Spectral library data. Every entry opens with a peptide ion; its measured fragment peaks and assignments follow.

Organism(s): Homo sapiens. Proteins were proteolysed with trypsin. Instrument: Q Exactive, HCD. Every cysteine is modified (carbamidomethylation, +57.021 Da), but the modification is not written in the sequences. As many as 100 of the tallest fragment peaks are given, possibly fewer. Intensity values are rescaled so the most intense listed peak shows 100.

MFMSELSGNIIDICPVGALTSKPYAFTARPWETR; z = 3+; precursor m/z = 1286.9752
• '104.053' '10.3' imm. M
• '120.081' '5.1' imm. F
• '133.899' '3.3'
• '140.181' '3.5'
• '146.571' '3.4'
• '152.854' '4.4'
• '173.475' '4.6'
• '173.531' '3.5'
• '175.119' '6.5' y1
• '206.100' '6.1'
• '217.082' '5.4' internal SE
• '219.080' '5.1' internal MS
• '251.121' '47.4' a2
• '276.167' '28.4' y2
• '279.116' '59.5' b2
• '312.155' '3.2' internal SEL-H2O
• '330.112' '12.3' internal MSE-H2O
• '330.166' '8.8' internal SEL
• '348.119' '8.6' internal MSE
• '366.148' '5.3' internal FMS
• '372.188' '5.5' internal LSGN
• '410.156' '15.8' b3
• '443.196' '5.0'
• '461.205' '7.1' internal MSEL
• '477.180' '13.8'
• '479.179' '8.1' b4-H2O
• '485.271' '4.5'
• '495.190' '8.4' internal FMSE
• '497.188' '8.2' b4
• '508.767' '6.4' y8++
• '550.232' '4.6'
• '582.300' '5.4' y9++
• '590.264' '7.9'
• '598.236' '4.0' a5
• '608.220' '12.1' b5-H2O
• '608.275' '7.6'
• '617.820' '5.0' y10++
• '626.230' '12.9' b5
• '646.289' '4.2'
• '677.295' '3.5'
• '688.341' '10.2' y5
• '694.293' '4.0'
• '701.347' '3.9'
• '711.319' '4.2' a6
• '721.304' '6.8' b6-H2O
• '739.311' '9.5' b6
• '747.877' '54.2' y12++
• '808.333' '4.1' b7-H2O
• '811.924' '8.7' y13++
• '826.343' '4.5' b7
• '855.440' '10.9' y14++
• '905.964' '13.0' y15++
• '962.509' '9.8' y16++
• '980.380' '5.6' b9-NH3
• '997.410' '8.5' b9
• '998.025' '4.6' y17++
• '998.527' '6.8' y17++ 13C
• '1026.536' '21.6' y18++
• '1093.466' '4.9' b10-NH3
• '1110.492' '16.1' b10
• '1116.089' '4.4' y20-NH3++
• '1124.596' '43.9' y20++
• '1125.098' '66.0' y20++ 13C
• '1196.101' '6.6' y21-NH3++
• '1204.612' '41.5' y21++
• '1205.113' '72.2' y21++ 13C
• '1252.646' '3.8' y22-NH3++
• '1261.154' '51.8' y22++
• '1281.300' '3.6' p-NH3+++
• '1310.159' '4.8' y23-NH3++
• '1318.669' '40.7' y23++
• '1319.168' '80.6' y23++ 13C
• '1338.613' '3.7' b12
• '1366.700' '4.5' y24-NH3++
• '1375.210' '48.1' y24++
• '1375.711' '99.1' y24++ 13C
• '1380.704' '8.8'
• '1431.750' '13.7' y25++
• '1432.252' '31.7' y25++ 13C
• '1477.723' '3.3' y12-NH3
• '1480.765' '4.2'
• '1488.776' '9.2' y26++
• '1489.274' '25.3' y26++ 13C
• '1495.758' '3.5'
• '1508.778' '3.3' y27-NH3++
• '1509.275' '6.9' y27-NH3++ 13C
• '1517.288' '25.6' y27++
• '1517.785' '67.5' y27++ 13C
• '1552.294' '7.6' y28-NH3++
• '1560.803' '37.2' y28++
• '1561.301' '100.0' y28++ 13C
• '1608.834' '3.7' y29-NH3++
• '1617.343' '12.5' y29++
• '1617.843' '37.6' y29++ 13C
• '1681.868' '4.0' y30++
• '1682.365' '13.0' y30++ 13C
• '1717.368' '4.2'
• '1725.393' '5.1' y31++
• '1725.882' '20.8'
• '1791.406' '9.7'
Posterior probability: 99%

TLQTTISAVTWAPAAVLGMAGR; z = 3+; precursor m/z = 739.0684
• '101.071' '7.9' imm. Q
• '103.039' '11.5'
• '104.722' '4.0'
• '110.071' '2.6'
• '120.081' '5.4'
• '129.102' '3.9'
• '130.065' '14.6'
• '131.070' '2.4'
• '132.080' '2.2'
• '133.086' '33.0'
• '136.075' '2.6'
• '141.102' '5.8' internal AP-CO
• '143.107' '2.5'
• '147.065' '2.2'
• '159.091' '42.1' imm. W
• '169.097' '8.7' internal AP
• '171.113' '1.0' internal AV
• '175.119' '3.6' y1
• '177.112' '10.9'
• '187.086' '2.6'
• '187.134' '1.1'
• '187.144' '12.8' a2
• '215.139' '7.8' b2
• '221.138' '2.1'
• '230.114' '1.0' internal QT
• '231.159' '3.2'
• '232.140' '1.2' y2
• '239.149' '2.8'
• '240.134' '11.5' internal APA
• '260.139' '2.1' internal TW-CO
• '275.185' '2.9'
• '288.134' '4.4' internal TW
• '303.177' '1.2' y3
• '303.880' '3.9'
• '311.172' '1.2' internal APAA
• '311.207' '3.9'
• '313.150' '1.1'
• '339.203' '5.7' internal PAAV
• '341.182' '2.0'
• '343.197' '3.8' b3
• '426.234' '1.3' b4-H2O
• '434.218' '3.9' y4
• '444.245' '1.2' b4
• '452.286' '2.6' internal PAAVL
• '471.762' '12.6' y10++
• '491.238' '24.9' y5
• '509.273' '1.3'
• '527.283' '2.1' b5-H2O
• '545.292' '1.2' b5
• '598.299' '1.1'
• '604.322' '20.1' y6
• '622.356' '3.0'
• '640.365' '4.0' b6-H2O
• '641.359' '1.2'
• '649.328' '2.7'
• '658.378' '1.3' b6
• '667.340' '1.2'
• '703.390' '12.0' y7
• '709.389' '1.0'
• '727.398' '2.8' b7-H2O
• '766.407' '1.3'
• '774.427' '16.4' y8
• '780.422' '3.7'
• '784.415' '3.9'
• '798.434' '4.7' b8-H2O
• '816.440' '2.8' b8
• '845.465' '8.6' y9
• '897.501' '2.6' b9-H2O
• '915.514' '1.1' b9
• '925.486' '2.5' y10-NH3
• '942.516' '100.0' y10
• '980.535' '2.4'
• '998.553' '6.9' b10-H2O
• '1013.555' '17.9' y11
• '1016.554' '2.0' b10
• '1041.534' '1.0'
• '1199.634' '7.8' y12
• '1255.668' '1.2' b12-H2O
• '1300.685' '4.3' y13
Posterior probability: 99%

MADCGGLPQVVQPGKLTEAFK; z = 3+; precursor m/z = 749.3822
• '101.071' '15.6' imm. Q
• '104.053' '34.2' imm. M
• '110.072' '20.5'
• '115.087' '8.7'
• '120.081' '30.8' imm. F
• '129.102' '41.0' y1-H2O
• '130.069' '11.6'
• '130.086' '12.0' y1-NH3
• '133.043' '13.6' imm. C(cam)
• '133.061' '8.1'
• '136.076' '32.1'
• '147.113' '17.7' y1
• '153.102' '7.5'
• '157.133' '6.5'
• '159.091' '7.0'
• '169.133' '9.5'
• '171.113' '5.0' internal GL
• '171.149' '6.6'
• '175.090' '37.6' a2
• '175.119' '16.3'
• '185.165' '7.9'
• '197.129' '8.4' internal LT-H2O
• '198.123' '5.3' internal PQ-CO
• '201.105' '8.3'
• '201.123' '6.0'
• '203.085' '25.1' b2
• '207.946' '4.6'
• '213.159' '6.5'
• '215.139' '6.9' internal LT
• '218.059' '6.9' internal CG
• '226.119' '39.8' internal PQ
• '228.134' '8.0' internal QV
• '229.100' '6.5'
• '244.165' '5.8'
• '275.081' '15.3' internal CGG
• '276.064' '7.1' internal DC
• '283.176' '4.6' internal PGK
• '288.203' '7.5'
• '294.181' '10.8' y2
• '299.138' '4.5'
• '318.111' '18.1' b3
• '325.187' '29.2' internal PQV
• '335.137' '6.7'
• '347.102' '4.5' internal ADC
• '349.100' '5.2'
• '360.169' '6.4'
• '365.218' '4.7' y3
• '388.165' '4.5' internal CGGL
• '390.107' '13.1' internal DCGG
• '396.260' '5.0' internal PGKL
• '424.255' '15.5' internal PQVV
• '475.196' '8.5'
• '495.783' '11.0' y9++
• '503.192' '8.3'
• '546.233' '4.6'
• '550.808' '5.2' y10-H2O++
• '551.301' '9.4' y10-NH3++
• '552.313' '18.0' internal PQVVQ
• '574.228' '5.6'
• '592.184' '5.9' b6
• '595.308' '7.7' y5
• '601.243' '14.3'
• '658.882' '4.8' y12++
• '677.273' '4.8' a7
• '697.390' '12.6'
• '705.267' '13.7' b7
• '708.392' '6.2' y6
• '726.322' '5.0'
• '734.400' '10.2'
• '754.415' '6.9'
• '762.432' '5.3' y14-H2O++
• '762.932' '8.3' y14-H2O++ 13C
• '771.438' '100.0' y14++
• '790.944' '25.6'
• '813.354' '13.1'
• '827.977' '4.7' y15++
• '844.459' '10.1'
• '847.493' '19.7'
• '856.490' '8.5' y16++
• '884.490' '7.5'
• '885.001' '21.4' y17++
• '893.501' '6.6' y8
• '897.017' '4.9'
• '897.519' '6.3'
• '930.380' '11.0' b9
• '965.011' '5.7' y18++
• '973.382' '22.6'
• '990.560' '89.6' y9
• '1010.520' '6.8'
• '1012.574' '4.5'
• '1022.529' '6.6' y19++
• '1100.611' '8.0' y10-H2O
• '1101.595' '23.9' y10-NH3
• '1104.418' '10.9'
• '1118.622' '16.3' y10
• '1148.669' '6.3'
• '1201.477' '47.3'
• '1217.688' '33.0' y11
• '1316.763' '18.0' y12
• '1541.868' '23.7' y14
Posterior probability: 99%

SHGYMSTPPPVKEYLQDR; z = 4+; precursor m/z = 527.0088
• '101.071' '8.2' imm. Q
• '102.055' '9.5' imm. E
• '104.053' '8.7' imm. M
• '110.071' '10.3' imm. H
• '120.081' '6.3'
• '125.071' '4.2'
• '126.055' '10.0'
• '127.087' '4.1'
• '129.102' '40.1'
• '130.086' '7.5'
• '136.076' '7.6' imm. Y
• '147.113' '11.3'
• '155.081' '5.7'
• '157.133' '4.8'
• '167.118' '4.5' internal PP-CO
• '169.133' '8.5' internal PV-CO
• '173.092' '10.5'
• '175.119' '19.3' y1
• '185.071' '6.1'
• '185.128' '3.5'
• '185.165' '39.5'
• '195.113' '8.0' internal PP
• '197.128' '4.9' internal PV
• '199.180' '9.1'
• '201.087' '7.9'
• '203.102' '4.5'
• '213.087' '4.4'
• '213.160' '15.1'
• '222.124' '3.7'
• '225.098' '18.3' b2
• '227.175' '13.9'
• '231.097' '6.2'
• '239.114' '3.5'
• '240.098' '5.8'
• '241.082' '4.2'
• '242.149' '5.8' internal LQ
• '250.616' '7.0'
• '282.119' '12.3' b3
• '304.144' '10.5'
• '309.161' '6.4'
• '323.207' '4.4'
• '332.139' '4.8'
• '354.140' '3.7'
• '357.687' '18.2'
• '366.208' '4.5'
• '369.199' '3.7'
• '399.173' '11.0'
• '409.206' '5.2'
• '414.229' '5.5'
• '415.558' '9.7' y10+++
• '417.187' '6.4' a4
• '418.204' '9.3' y3
• '445.183' '17.9' b4
• '447.910' '15.0' y11+++
• '476.247' '11.1' y7++
• '478.746' '3.4'
• '480.257' '5.2'
• '484.202' '4.3'
• '517.773' '38.2'
• '531.287' '9.4' y4
• '542.282' '8.4'
• '542.776' '13.4'
• '553.263' '3.6'
• '574.308' '44.1' y9++
• '576.223' '15.5' b5
• '585.303' '4.3'
• '600.295' '3.7'
• '602.361' '5.4'
• '603.315' '3.4'
• '607.829' '3.8'
• '615.252' '3.7'
• '622.834' '100.0' y10++
• '633.310' '6.7'
• '634.355' '9.4'
• '640.334' '4.2'
• '645.243' '16.8' b6-H2O
• '663.253' '5.6' b6
• '669.343' '14.6'
• '671.360' '29.4' y11++
• '694.350' '17.0' y5
• '703.408' '22.5'
• '713.397' '5.2'
• '714.365' '28.6'
• '720.277' '5.2'
• '728.280' '7.3'
• '731.408' '28.3'
• '746.286' '11.0' b7-H2O
• '764.301' '6.7' b7
• '794.407' '7.7'
• '823.392' '18.8' y6
• '827.451' '6.5'
• '845.450' '8.1'
• '850.477' '3.6'
• '868.389' '3.6'
• '951.488' '19.3' y7
• '956.479' '5.4'
• '1050.556' '7.2' y8
• '1070.548' '3.5'
• '1147.609' '23.6' y9
• '1244.657' '4.8' y10
Posterior probability: 99%

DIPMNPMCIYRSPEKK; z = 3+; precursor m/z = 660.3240
• '101.071' '3.7'
• '102.055' '3.6' imm. E
• '104.053' '18.6' imm. M
• '110.072' '11.9'
• '120.081' '10.1'
• '129.102' '34.7' y1-H2O
• '130.086' '11.3' y1-NH3
• '136.076' '11.0' imm. Y
• '141.102' '6.5'
• '147.113' '19.2' y1
• '153.102' '30.3'
• '156.102' '5.7'
• '157.133' '10.6'
• '169.134' '4.3'
• '172.115' '20.0'
• '175.119' '35.6'
• '180.101' '3.6'
• '183.113' '5.8'
• '187.144' '5.3'
• '197.128' '4.1'
• '201.106' '47.1'
• '201.123' '100.0' a2
• '212.103' '4.8'
• '215.139' '3.6'
• '217.137' '56.3'
• '229.100' '35.8'
• '229.118' '9.5' b2
• '245.132' '9.7'
• '246.090' '4.7'
• '275.208' '16.0' y2
• '278.153' '6.3'
• '343.143' '40.5' internal PMN
• '389.130' '4.6' internal PMC
• '392.167' '4.0'
• '421.926' '9.6'
• '501.302' '3.9' y4
• '524.246' '4.6'
• '545.330' '9.0'
• '555.624' '5.1'
• '579.324' '4.4'
• '584.285' '24.7' y14+++
• '593.364' '4.0'
• '602.369' '5.3'
• '614.868' '11.6'
• '623.380' '55.0'
• '631.803' '6.5'
• '632.386' '9.5'
• '633.310' '11.0'
• '654.666' '3.9'
• '656.331' '5.4' y10++
• '695.851' '5.0' y11-H2O++
• '704.856' '60.7' y11++
• '707.359' '6.7'
• '707.860' '13.9'
• '720.065' '5.1'
• '734.328' '4.3'
• '738.825' '4.5'
• '743.744' '15.7'
• '750.081' '4.4'
• '752.873' '4.5' y12-H2O++
• '753.370' '9.6' y12-NH3++
• '761.394' '3.5'
• '761.878' '67.6' y12++
• '763.908' '4.2'
• '764.403' '12.4'
• '767.361' '3.8'
• '771.422' '18.6'
• '787.083' '4.4'
• '792.756' '16.5'
• '798.762' '5.0'
• '802.871' '6.5'
• '809.452' '5.9'
• '811.879' '5.8'
• '812.379' '8.2'
• '821.398' '3.8'
• '827.398' '33.0' y13++
• '830.779' '4.3'
• '833.376' '4.8'
• '865.369' '6.0'
• '867.415' '6.5' y14-NH3++
• '875.924' '44.8' y14++
• '889.955' '4.3'
• '898.421' '4.0'
• '907.497' '9.5' y7
• '913.435' '4.2'
• '933.468' '4.2'
• '984.473' '10.6'
• '1020.580' '6.1' y8
• '1034.511' '5.2'
• '1067.509' '15.7'
• '1089.656' '4.6'
• '1106.512' '7.6'
• '1131.510' '11.3'
• '1134.507' '8.6'
• '1180.609' '14.0' y9
• '1248.547' '6.1'
• '1262.599' '9.3'
• '1311.645' '5.7' y10
• '1376.650' '4.4'
• '1408.708' '15.8' y11
Posterior probability: 99%

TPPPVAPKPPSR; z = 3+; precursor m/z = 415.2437
• '102.055' '4.9'
• '104.053' '2.0'
• '110.071' '12.5'
• '115.087' '1.7'
• '120.081' '10.9'
• '123.056' '2.1'
• '126.055' '7.2'
• '127.087' '5.1'
• '129.102' '42.7'
• '129.107' '2.3'
• '130.086' '13.7'
• '133.086' '5.0'
• '136.076' '6.9'
• '141.066' '5.1'
• '141.102' '1.5'
• '143.118' '2.1'
• '147.113' '21.6'
• '151.050' '1.5'
• '153.102' '4.9'
• '155.081' '6.4'
• '157.133' '11.5'
• '158.092' '2.4' y1-NH3
• '167.118' '2.4' internal PP-CO
• '169.133' '10.5' internal PV-CO
• '171.076' '1.8'
• '171.113' '41.8' a2
• '171.120' '1.7'
• '173.128' '2.1'
• '175.119' '14.9' y1
• '181.062' '1.7'
• '181.096' '1.7' b2-H2O
• '184.108' '12.4'
• '185.129' '1.5'
• '187.145' '1.4'
• '195.113' '5.5' internal PP
• '197.128' '12.7' internal PV
• '199.107' '14.6' b2
• '201.123' '2.7'
• '209.235' '2.9'
• '212.103' '7.5'
• '217.081' '1.4'
• '225.124' '1.7'
• '226.155' '9.0' internal PK
• '228.632' '17.7' y4++
• '229.118' '3.0'
• '254.120' '6.2'
• '260.196' '15.7'
• '267.116' '7.0'
• '268.165' '7.8' a3
• '272.171' '2.5'
• '282.115' '2.1'
• '294.182' '7.3' internal PPV
• '296.160' '1.8' b3
• '303.870' '1.7'
• '313.150' '1.6'
• '330.147' '2.1'
• '337.223' '2.2'
• '338.373' '1.5'
• '341.146' '7.9'
• '341.206' '5.8' y6++
• '349.544' '2.8'
• '358.161' '1.8'
• '359.203' '14.9' y3
• '365.217' '19.5' internal PPVA
• '371.204' '2.1'
• '371.230' '2.4'
• '376.724' '10.6' y7++
• '381.560' '7.8' y11+++
• '389.239' '2.8'
• '397.163' '1.9'
• '398.173' '1.6'
• '412.218' '3.0'
• '426.258' '2.1' y8++
• '434.277' '1.5'
• '439.230' '2.2' y4-NH3
• '440.213' '2.7'
• '456.255' '40.2' y4
• '462.270' '9.2' internal PPPVA
• '463.196' '1.6'
• '474.784' '32.8' y9++
• '488.305' '8.5'
• '506.282' '1.6'
• '514.307' '1.5' y10-H2O++
• '514.798' '1.5' y10-NH3++
• '523.310' '100.0' y10++
• '545.306' '1.6' b6-H2O
• '553.289' '4.6'
• '569.256' '8.5'
• '571.837' '2.8' y11++
• '582.288' '1.7'
• '590.366' '3.0' internal PPVAPK
• '595.315' '2.0'
• '599.341' '1.5'
• '617.349' '5.1'
• '646.259' '23.3'
• '681.402' '35.4' y6
• '688.386' '1.6'
• '752.441' '16.6' y7
• '851.507' '8.7' y8
• '948.560' '16.5' y9
Posterior probability: 99%